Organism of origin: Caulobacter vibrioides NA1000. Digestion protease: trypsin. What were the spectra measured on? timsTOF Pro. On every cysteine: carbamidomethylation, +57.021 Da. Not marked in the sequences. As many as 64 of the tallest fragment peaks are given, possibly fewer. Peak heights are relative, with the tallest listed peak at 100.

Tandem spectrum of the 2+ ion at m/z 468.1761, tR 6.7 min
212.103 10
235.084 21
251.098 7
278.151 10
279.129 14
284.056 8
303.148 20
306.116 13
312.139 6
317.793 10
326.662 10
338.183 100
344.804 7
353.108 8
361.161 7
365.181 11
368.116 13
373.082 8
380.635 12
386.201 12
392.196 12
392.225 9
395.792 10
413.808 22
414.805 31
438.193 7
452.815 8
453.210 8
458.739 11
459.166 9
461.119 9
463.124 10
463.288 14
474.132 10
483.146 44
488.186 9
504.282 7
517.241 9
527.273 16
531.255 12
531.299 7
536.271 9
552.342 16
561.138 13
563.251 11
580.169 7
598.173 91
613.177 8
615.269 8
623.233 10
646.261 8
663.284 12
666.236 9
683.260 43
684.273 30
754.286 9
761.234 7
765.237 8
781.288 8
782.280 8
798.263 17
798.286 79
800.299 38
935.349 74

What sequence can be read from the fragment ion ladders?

Precursor m/z 468.1761, charge 2+, neutral mass 934.338 Da.

y ions: C-terminus first, starting mass water plus a proton (19.018):
y2 338.183: +319.165 = a gap consistent with R + Y
y3 453.210: +115.027 = D
y5 683.260: +230.050 = a mass that would fit D + D
y6 798.286: +115.026 = D
Between the last y ion and the whole peptide (MH+): 137.06 = H

b fragments, read from the N-terminus, starting with one proton (1.007):
b(n) 368.116: +367.109 = a gap, not read here
b(n) 483.146: +115.030 = D
b(n) 598.173: +115.027 = D
b(n) 761.234: +163.061 = Y
MH+ less water exceeds the last b ion by 156.10, corresponding to R

Given the precursor mass, the b ion at 368.116 and the y ion at 683.260 break bonds that are 115.02 apart: D

HDDDDYR is the matched peptide, and its calculated mass is 934.342 Da.

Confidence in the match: very high
Assignments: 338.183 is y2, 453.210 is y3, 683.260 is y5, 798.286 is y6, 368.116 is b3, 483.146 is b4, 598.173 is b5, 761.234 is b6, 666.236 is y5-NH3, 235.084 is b2-H2O, 580.169 is b5-H2O, 459.166 is precursor-H2O(2+), 935.349 is precursor